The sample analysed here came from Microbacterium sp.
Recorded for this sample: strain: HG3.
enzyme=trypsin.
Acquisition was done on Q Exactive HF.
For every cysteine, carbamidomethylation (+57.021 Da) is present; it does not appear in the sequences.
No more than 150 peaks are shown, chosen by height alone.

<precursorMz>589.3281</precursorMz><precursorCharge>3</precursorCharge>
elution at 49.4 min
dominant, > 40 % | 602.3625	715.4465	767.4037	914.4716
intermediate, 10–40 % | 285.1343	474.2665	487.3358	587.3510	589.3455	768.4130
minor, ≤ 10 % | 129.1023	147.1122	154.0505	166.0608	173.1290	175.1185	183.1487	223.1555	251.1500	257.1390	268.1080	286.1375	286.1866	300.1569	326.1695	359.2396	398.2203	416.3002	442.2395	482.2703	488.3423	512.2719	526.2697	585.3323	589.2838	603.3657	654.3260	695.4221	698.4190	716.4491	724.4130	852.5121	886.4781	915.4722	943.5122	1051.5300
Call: IGDRPIDFHLDALRK (confidence 99%)
Mods: none; Elemental formula: C79H128N24O22; Calculated monoisotopic mass: 1764.9635 Da; Error: -0.6 ppm; Share of listed intensity explained: 80%; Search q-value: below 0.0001
Peak annotations: 147.11 = y1; 416.30 = y3; 487.34 = y4; 602.36 = y5; 715.45 = y6; 852.51 = y7; 442.24 = b4; 767.40 = b7; 914.47 = b8; 1051.53 = b9; 526.27 = b9^2+; 129.10 = y1-18; 286.19 = y2-17; 585.33 = y5-17; 698.42 = y6-17; 886.48 = a8; 223.16 = internal HL-28; 251.15 = internal HL; 257.14 = internal FH-28; 285.13 = internal FH; 300.16 = internal LDA; 326.17 = internal PID; 398.22 = internal FHL; 482.27 = internal DRPI; 286.14 = internal FH iso1; 488.34 = y4 iso1; 603.37 = y5 iso1; 716.45 = y6 iso1; 768.41 = b7 iso1; 915.47 = b8 iso1